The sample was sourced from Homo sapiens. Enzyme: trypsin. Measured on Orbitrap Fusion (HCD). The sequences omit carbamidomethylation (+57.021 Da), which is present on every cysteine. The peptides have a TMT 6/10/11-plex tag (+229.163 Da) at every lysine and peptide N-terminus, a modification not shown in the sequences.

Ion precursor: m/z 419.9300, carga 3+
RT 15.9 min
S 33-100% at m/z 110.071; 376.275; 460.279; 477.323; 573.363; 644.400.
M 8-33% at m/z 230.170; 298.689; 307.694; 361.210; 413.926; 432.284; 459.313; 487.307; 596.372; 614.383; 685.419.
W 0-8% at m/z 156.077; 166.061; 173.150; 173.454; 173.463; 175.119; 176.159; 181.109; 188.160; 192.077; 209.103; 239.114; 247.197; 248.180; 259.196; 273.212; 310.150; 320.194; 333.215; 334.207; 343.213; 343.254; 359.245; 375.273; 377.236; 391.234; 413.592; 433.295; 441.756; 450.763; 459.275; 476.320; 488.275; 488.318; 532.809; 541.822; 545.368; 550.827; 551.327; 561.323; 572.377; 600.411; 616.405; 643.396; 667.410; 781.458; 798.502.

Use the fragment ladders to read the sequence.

The precursor has m/z 419.9300 and charge 3+, which gives a neutral mass of 1256.768 Da.

Reading from the C-terminal end, the y series starts at water plus a proton (19.018):
y1 376.275: +357.257 = K(+229.16)
y2 477.323: +101.048 = T
y3 614.383: +137.060 = H
y4 685.419: +71.036 = A
y5 798.502: +113.083 = L/I
Between the last y ion and the whole peptide (MH+): 459.27 = a gap, perhaps M + V, after taking off the terminal +229.16

b series, reading in from the N-terminus, initial value a proton (1.007):
b1 361.210: +360.203 = M with the terminal +229.16
b2 460.279: +99.069 = V
b3 573.363: +113.084 = L/I
b4 644.400: +71.037 = A
b5 781.458: +137.058 = H
From the last b ion to the whole peptide (MH+ - H2O): 458.31 = a gap, perhaps K(+229.16) + T

The peptide comes out as MVIAHTK, calculated mass 1256.768 Da. The mass differences alone cannot distinguish L from I.

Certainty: 0.99
Annotation: 376.275 [y1] | 477.323 [y2] | 614.383 [y3] | 307.694 [y3²⁺] | 685.419 [y4] | 343.213 [y4²⁺] | 798.502 [y5] | 361.210 [b1] | 460.279 [b2] | 573.363 [b3] | 644.400 [b4] | 781.458 [b5] | 391.234 [b5²⁺] | 441.756 [b6²⁺] | 359.245 [y1-NH3] | 459.313 [y2-H2O] | 596.372 [y3-H2O] | 298.689 [y3-H2O²⁺] | 667.410 [y4-H2O] | 334.207 [y4-H2O²⁺] | 333.215 [a1] | 432.284 [a2] | 545.368 [a3] | 616.405 [a4] | 413.926 [prec-H2O³⁺] | 181.109 [int(AH-CO)] | 209.103 [int(AH)] | 239.114 [int(HT)] | 310.150 [int(AHT)] | 110.071 [immonium H] | 230.170 [cleaved tag]